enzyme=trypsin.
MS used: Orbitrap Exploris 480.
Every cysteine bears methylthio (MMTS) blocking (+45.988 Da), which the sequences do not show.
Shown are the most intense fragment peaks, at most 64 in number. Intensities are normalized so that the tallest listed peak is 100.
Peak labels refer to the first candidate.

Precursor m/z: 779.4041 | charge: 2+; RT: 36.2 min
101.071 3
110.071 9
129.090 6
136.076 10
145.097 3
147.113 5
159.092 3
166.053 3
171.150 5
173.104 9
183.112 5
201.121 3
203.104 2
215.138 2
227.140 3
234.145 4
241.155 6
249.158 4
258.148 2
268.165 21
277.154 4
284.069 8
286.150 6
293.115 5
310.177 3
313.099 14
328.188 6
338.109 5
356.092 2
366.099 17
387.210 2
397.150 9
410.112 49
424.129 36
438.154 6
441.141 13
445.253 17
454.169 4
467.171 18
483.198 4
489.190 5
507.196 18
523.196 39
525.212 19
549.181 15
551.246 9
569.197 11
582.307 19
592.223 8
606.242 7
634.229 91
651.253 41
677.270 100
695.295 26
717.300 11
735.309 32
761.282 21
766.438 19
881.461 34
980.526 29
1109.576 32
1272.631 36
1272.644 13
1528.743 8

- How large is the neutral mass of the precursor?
  With 1.00728 as the proton mass, (m/z − 1.00728) × 2 = 1556.794 Da.

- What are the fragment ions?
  [(110.071, "imm(H)"), (136.076, "imm(Y)"), (145.097, "a(2)"), (268.165, "b(3)-H2O"), (445.253, "y(5)"), (582.307, "y(6)"), (766.438, "y(8)"), (881.461, "y(9)"), (980.526, "y(10)"), (1109.576, "y(11)"), (1272.631, "y(12)")]

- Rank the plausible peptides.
  - ATIYEVDALHGGGVR | 99%

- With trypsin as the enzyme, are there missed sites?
  None were missed.

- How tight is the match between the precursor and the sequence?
  Theory gives m/z 779.4046; the error is then -0.7 ppm.